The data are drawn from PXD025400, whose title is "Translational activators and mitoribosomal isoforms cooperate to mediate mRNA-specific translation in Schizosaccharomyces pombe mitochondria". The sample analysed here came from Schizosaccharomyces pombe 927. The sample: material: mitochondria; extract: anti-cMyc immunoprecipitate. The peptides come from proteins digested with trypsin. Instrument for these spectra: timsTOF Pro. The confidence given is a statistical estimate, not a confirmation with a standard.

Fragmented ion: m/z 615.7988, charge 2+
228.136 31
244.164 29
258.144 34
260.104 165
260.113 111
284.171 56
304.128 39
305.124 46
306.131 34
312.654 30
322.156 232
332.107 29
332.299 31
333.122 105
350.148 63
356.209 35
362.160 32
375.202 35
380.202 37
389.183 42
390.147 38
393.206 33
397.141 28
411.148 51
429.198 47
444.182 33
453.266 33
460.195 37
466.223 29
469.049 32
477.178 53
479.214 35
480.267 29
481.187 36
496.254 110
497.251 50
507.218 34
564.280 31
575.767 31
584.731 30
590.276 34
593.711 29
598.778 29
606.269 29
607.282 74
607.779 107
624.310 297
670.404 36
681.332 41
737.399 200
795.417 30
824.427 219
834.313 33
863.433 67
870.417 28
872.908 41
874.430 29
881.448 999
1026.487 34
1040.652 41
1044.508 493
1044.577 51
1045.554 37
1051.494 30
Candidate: WYGSLQSSFR (high)
Chemical formula: C57H79N15O16 | Share of listed intensity explained: 57% | Protein match: UPF0674 endoplasmic reticulum membrane protein C2G5.01 (SPBC2G5.01, O94280) | Protein positions: 80-89 | Observed mass: 1229.583 Da
Labelled peaks:
m/z 258.14: int GSL
m/z 312.65: y5 2+
m/z 322.16: a2
m/z 350.15: b2
m/z 496.25: y4
m/z 607.28: b5
m/z 624.31: y5
m/z 737.40: y6
m/z 824.43: y7
m/z 863.43: y8-H2O
m/z 881.45: y8
m/z 1026.49: y9-H2O
m/z 1044.51: y9